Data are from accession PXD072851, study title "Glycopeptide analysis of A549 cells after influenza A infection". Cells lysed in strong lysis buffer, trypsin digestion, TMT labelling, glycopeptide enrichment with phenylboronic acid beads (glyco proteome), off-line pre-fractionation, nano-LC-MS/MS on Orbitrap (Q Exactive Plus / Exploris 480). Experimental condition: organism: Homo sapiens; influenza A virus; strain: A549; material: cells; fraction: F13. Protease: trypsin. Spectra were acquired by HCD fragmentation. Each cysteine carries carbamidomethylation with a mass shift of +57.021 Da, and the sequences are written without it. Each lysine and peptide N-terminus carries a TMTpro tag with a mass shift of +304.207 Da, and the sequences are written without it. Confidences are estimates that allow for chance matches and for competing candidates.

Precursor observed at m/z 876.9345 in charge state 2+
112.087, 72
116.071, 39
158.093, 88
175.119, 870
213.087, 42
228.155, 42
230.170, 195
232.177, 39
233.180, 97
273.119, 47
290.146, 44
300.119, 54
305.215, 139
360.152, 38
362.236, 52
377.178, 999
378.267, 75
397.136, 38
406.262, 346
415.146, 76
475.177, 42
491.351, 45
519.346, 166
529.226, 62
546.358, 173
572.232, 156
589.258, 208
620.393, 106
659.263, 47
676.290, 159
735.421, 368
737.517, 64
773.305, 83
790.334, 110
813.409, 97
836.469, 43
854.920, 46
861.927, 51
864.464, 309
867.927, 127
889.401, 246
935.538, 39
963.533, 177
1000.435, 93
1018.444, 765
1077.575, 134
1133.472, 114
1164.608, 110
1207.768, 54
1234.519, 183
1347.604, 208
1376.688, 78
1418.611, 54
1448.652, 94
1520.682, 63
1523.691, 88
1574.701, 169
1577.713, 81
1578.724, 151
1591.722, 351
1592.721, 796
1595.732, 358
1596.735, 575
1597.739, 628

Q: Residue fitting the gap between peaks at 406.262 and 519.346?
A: They sit 113.084 apart, and that matches leucine or isoleucine (L/I) (residue mass 113.084).

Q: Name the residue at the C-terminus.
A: Arginine, i.e. R.

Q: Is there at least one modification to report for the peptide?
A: No modification to report.

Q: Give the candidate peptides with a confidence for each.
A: TLTDEVNSPDSDR, 99%

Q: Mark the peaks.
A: 112.087 immonium R-NH3 | 158.093 y1-NH3 | 175.119 y1 | 213.087 int(PD) | 273.119 y2-NH3 | 290.146 y2 | 300.119 int(SPD) | 305.215 intact tag | 360.152 y3-NH3 | 377.178 y3 | 378.267 a1 | 406.262 b1 | 415.146 int(PDSD) | 475.177 y4-NH3 | 491.351 a2 | 519.346 b2 | 572.232 y5-NH3 | 589.258 y5 | 620.393 b3 | 659.263 y6-NH3 | 676.290 y6 | 735.421 b4 | 773.305 y7-NH3 | 790.334 y7 | 836.469 a5 | 864.464 b5 | 867.927 precursor-H2O²⁺ | 889.401 y8 | 935.538 a6 | 963.533 b6 | 1000.435 y9-H2O | 1018.444 y9 | 1077.575 b7 | 1133.472 y10 | 1164.608 b8 | 1234.519 y11 | 1347.604 y12 | 1376.688 b10

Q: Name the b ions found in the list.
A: b1, b2, b3, b4, b5, b6, b7, b8 and b10.

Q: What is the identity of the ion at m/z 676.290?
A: It is y6 at m/z 676.290: the last 6 residues (SPDSDR), charge 1+.

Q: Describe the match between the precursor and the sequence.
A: By calculation the m/z is 876.9322, which means an error of +2.6 ppm.